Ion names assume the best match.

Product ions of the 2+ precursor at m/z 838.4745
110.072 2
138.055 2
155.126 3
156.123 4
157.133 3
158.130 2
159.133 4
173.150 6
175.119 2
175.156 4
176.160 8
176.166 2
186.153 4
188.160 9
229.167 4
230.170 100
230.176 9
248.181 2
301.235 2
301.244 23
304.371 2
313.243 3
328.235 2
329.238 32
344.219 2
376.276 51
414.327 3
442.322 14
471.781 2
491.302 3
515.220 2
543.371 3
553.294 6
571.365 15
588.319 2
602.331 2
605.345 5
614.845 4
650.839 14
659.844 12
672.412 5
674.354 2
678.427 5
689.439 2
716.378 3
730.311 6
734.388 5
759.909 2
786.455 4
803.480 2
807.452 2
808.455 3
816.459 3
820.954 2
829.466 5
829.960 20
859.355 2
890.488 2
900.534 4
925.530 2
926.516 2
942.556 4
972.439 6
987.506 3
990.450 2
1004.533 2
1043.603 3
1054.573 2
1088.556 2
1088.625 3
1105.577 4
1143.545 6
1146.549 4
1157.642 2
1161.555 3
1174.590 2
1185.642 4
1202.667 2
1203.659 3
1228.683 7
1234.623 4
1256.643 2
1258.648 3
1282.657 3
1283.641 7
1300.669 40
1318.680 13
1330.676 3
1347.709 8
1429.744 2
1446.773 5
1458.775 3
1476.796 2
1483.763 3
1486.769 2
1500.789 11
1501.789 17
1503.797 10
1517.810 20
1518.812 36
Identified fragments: 376.276 = y1 | 491.302 = y2 | 605.345 = y3 | 734.388 = y4 | 890.488 = y5 | 1004.533 = y6 | 1105.577 = y7 | 553.294 = y7^2 | 1234.623 = y8 | 1347.709 = y9 | 674.354 = y9^2 | 329.238 = b1 | 442.322 = b2 | 571.365 = b3 | 672.412 = b4 | 786.455 = b5 | 942.556 = b6 | 471.781 = b6^2 | 1185.642 = b8 | 1300.669 = b9 | 650.839 = b9^2 | 588.319 = y3-NH3 | 716.378 = y4-H2O | 987.506 = y6-NH3 | 1088.556 = y7-NH3 | 1330.676 = y9-NH3 | 925.530 = b6-NH3 | 1054.573 = b7-NH3 | 1282.657 = b9-H2O | 1283.641 = b9-NH3 | 301.244 = a1 | 414.327 = a2 | 543.371 = a3 | 1157.642 = a8 | 829.466 = p-H2O^2 | 829.960 = p-NH3^2 | 515.220 = int. REND | 230.170 = whole tag
Proposed sequence: [TMT6plex]-VIETNRENDK[TMT6plex] (confidence 99%)
PTMs: a TMT 6/10/11-plex tag on the N-terminus and a TMT 6/10/11-plex tag on K10; Molecular formula: C65[13C]8H124N18[15N]2O24; Theoretical neutral mass: 1674.9306 Da; Matched intensity: 57%; Backbone bonds with an ion: 9 of 9; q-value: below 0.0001; Source protein: Desmoplakin (DSP, P15924); Residues: 654-663; Organism: Homo sapiens; Neutral mass: 1674.934 Da; Residues the ladder does not order: none

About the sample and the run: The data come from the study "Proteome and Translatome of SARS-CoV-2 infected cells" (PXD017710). Species sampled: Homo sapiens. The sample: run type: fraction series; material: cells; fraction: 3. Digestion of the proteins employed trypsin. Recorded with HCD fragmentation (instrument: Q Exactive HF).